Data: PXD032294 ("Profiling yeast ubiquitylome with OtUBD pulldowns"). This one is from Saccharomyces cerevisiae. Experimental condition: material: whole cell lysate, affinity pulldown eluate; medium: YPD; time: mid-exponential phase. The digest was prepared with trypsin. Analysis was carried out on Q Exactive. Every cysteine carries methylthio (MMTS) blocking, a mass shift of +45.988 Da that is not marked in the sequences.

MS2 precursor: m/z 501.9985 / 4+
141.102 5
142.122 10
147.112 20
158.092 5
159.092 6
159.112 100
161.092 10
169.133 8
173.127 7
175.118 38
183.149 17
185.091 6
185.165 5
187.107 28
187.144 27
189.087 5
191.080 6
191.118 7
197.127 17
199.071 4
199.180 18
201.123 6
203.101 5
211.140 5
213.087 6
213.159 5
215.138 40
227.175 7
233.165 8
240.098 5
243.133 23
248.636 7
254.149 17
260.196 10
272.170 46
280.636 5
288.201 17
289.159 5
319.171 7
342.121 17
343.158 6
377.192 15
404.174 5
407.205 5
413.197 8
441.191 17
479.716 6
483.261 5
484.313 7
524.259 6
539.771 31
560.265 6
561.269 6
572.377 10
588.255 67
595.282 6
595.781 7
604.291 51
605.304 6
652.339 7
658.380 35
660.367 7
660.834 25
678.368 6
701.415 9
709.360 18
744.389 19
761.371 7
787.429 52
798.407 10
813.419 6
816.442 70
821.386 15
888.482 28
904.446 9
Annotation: 175.118: y1, 319.171: y3, 561.269: y5, 821.386: y7, 539.771: y9++, 604.291: y10++, 660.834: y11++, 709.360: y12++, 342.121: b3, 441.191: b4, 588.255: b5, 343.158: b6++, 158.092: y1-NH3, 595.282: y10-H2O++, 595.781: y10-NH3++, 377.192: b4-CH4SO, 524.259: b5-CH4SO, 413.197: a4, 560.265: a5
Plausible peptides: {"M(ox)GHVFPLETRPYNQGSR": "99%"}
Modified residues: oxidation on M1
Chemical formula: C87H133N27O26S
Cleavages seen: 10 of 16
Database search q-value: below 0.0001
From protein: Methylthioribose-1-phosphate isomerase (MRI1, Q06489)
Taxon: Saccharomyces cerevisiae
Measured neutral mass: 2003.965 Da